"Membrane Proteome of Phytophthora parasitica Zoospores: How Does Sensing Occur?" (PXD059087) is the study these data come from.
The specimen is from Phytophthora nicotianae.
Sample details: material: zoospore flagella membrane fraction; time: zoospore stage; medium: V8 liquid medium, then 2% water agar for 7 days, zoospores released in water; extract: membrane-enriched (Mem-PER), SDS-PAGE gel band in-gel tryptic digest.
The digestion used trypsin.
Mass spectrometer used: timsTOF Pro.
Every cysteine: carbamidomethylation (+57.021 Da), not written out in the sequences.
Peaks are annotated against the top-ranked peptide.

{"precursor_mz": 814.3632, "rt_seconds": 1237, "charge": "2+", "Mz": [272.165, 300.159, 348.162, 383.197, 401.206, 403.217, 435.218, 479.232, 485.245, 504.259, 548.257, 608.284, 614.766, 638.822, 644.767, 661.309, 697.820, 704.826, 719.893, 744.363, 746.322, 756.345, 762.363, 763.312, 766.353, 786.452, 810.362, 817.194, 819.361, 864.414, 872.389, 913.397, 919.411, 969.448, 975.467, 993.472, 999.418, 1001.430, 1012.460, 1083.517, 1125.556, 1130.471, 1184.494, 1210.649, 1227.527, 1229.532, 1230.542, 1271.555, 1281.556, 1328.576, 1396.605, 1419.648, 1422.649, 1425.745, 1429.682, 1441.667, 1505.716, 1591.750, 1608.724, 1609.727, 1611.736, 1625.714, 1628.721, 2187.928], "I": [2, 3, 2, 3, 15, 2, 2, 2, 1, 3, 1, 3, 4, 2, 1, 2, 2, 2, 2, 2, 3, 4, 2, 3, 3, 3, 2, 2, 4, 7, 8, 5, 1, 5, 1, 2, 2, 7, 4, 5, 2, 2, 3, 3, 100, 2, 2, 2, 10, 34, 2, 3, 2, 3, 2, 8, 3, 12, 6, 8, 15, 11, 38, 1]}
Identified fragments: 272.165 [a3]; 300.159 [b3]; 383.197 [b4-H2O]; 401.206 [b4]; 479.232 [y4]; 756.345 [b7]; 872.389 [y7]; 919.411 [b8]; 1001.430 [y8]; 1130.471 [y9]; 1227.527 [y10]; 1328.576 [y11]; 1441.667 [y12]
What it could be:
* DAITPEEYTEACTK | near certain, 99%
Chemical formula: C68H106N16O28S
Calculated mass: 1626.7083 Da
Backbone bonds with an ion: 8 of 13
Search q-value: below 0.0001
Taxon: Phytophthora nicotianae
Observed mass: 1626.712 Da